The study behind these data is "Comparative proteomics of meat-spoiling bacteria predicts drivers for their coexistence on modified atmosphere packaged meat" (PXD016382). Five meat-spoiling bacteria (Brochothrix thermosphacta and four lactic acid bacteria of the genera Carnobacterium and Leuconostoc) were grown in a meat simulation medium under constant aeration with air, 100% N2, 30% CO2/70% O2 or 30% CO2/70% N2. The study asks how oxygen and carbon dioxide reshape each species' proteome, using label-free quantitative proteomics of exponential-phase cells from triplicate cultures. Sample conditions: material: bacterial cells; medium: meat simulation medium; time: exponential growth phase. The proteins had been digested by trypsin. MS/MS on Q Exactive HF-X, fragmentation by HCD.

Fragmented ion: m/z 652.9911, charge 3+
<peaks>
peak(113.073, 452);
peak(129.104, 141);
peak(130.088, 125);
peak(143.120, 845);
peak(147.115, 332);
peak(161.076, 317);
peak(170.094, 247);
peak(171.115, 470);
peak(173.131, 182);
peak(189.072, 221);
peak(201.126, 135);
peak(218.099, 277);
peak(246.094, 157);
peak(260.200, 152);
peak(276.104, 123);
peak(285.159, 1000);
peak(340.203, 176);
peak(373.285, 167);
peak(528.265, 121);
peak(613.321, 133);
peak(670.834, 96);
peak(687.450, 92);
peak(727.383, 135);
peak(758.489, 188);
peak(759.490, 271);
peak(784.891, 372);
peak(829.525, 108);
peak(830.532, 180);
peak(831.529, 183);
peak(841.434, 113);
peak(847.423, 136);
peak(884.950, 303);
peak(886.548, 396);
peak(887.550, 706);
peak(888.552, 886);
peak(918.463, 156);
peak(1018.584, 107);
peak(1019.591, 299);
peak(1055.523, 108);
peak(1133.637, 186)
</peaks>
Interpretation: GMSLDIDGLHAGIEASEGGK
Probability correct: 65%
Alternatives: GMSLDLDGLHAGIEASEGGK - 25%
The sequence fits with Ile and with Leu.
Fragment annotation for the leading candidate:
<peaks>
peak(113.073, 452) = ?;
peak(129.104, 141) = y1-H2O;
peak(130.088, 125) = y1-NH3;
peak(143.120, 845) = ?;
peak(147.115, 332) = y1;
peak(161.076, 317) = a2;
peak(170.094, 247) = ?;
peak(171.115, 470) = ?;
peak(173.131, 182) = ?;
peak(189.072, 221) = b2;
peak(201.126, 135) = ?;
peak(218.099, 277) = ?;
peak(246.094, 157) = ?;
peak(260.200, 152) = ?;
peak(276.104, 123) = b3;
peak(285.159, 1000) = ?;
peak(340.203, 176) = ?;
peak(373.285, 167) = ?;
peak(528.265, 121) = y11++;
peak(613.321, 133) = y13++;
peak(670.834, 96) = y14++;
peak(687.450, 92) = ?;
peak(727.383, 135) = y15++;
peak(758.489, 188) = ?;
peak(759.490, 271) = ?;
peak(784.891, 372) = y16++;
peak(829.525, 108) = ?;
peak(830.532, 180) = ?;
peak(831.529, 183) = ?;
peak(841.434, 113) = y17++;
peak(847.423, 136) = y9;
peak(884.950, 303) = y18++;
peak(886.548, 396) = ?;
peak(887.550, 706) = ?;
peak(888.552, 886) = ?;
peak(918.463, 156) = y10;
peak(1018.584, 107) = ?;
peak(1019.591, 299) = ?;
peak(1055.523, 108) = y11;
peak(1133.637, 186) = ?
</peaks>